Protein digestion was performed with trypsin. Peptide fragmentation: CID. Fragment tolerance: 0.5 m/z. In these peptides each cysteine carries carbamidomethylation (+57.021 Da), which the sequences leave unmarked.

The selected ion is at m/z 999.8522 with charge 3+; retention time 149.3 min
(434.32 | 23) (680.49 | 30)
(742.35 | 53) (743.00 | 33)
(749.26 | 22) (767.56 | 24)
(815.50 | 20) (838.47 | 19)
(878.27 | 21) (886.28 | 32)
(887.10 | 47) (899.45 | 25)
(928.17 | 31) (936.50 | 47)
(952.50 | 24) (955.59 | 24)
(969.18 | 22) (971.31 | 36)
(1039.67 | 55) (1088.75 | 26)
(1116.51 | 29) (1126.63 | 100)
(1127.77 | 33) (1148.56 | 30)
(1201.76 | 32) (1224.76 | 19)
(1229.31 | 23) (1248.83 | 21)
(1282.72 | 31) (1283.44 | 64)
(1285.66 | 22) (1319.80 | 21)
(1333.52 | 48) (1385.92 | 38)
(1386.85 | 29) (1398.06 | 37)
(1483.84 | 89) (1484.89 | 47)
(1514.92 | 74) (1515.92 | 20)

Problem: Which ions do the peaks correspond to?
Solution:
y(11)	1126.63
y(14)	1483.84
b(14)	1514.92
y(10)	1039.67
y(14)(2+)	742.35
b(25)(2+)	1333.52
b(17)(2+)	936.50
y(14) isotope	1484.89
b(13)	1385.92
b(26)(2+)	1398.06
b(18)-H2O(2+)	971.31
y(11) isotope	1127.77
b(11)	1201.76
b(24)(2+)	1282.72
y(6)	680.49
b(21)(2+)	1116.51
y(13)	1386.85
b(10)	1088.75
y(17)(2+)	899.45
y(7)	767.56
y(9)	952.50
y(18)(2+)	955.59
y(4)	434.32
b(14)-H2O(2+)	749.26
b(14) isotope	1515.92
y(8)	838.47

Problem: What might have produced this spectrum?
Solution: DKTLLTEGMVLAIEPFISSNASFVTEGK - 0.99

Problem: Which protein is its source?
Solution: Methionine aminopeptidase (map, P0A078), residues 189 to 216.

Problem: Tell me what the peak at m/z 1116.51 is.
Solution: For m/z 1116.51, the assignment is b(21)(2+): the first 21 residues (DKTLLTEGMVLAIEPFISSNA), charge 2+.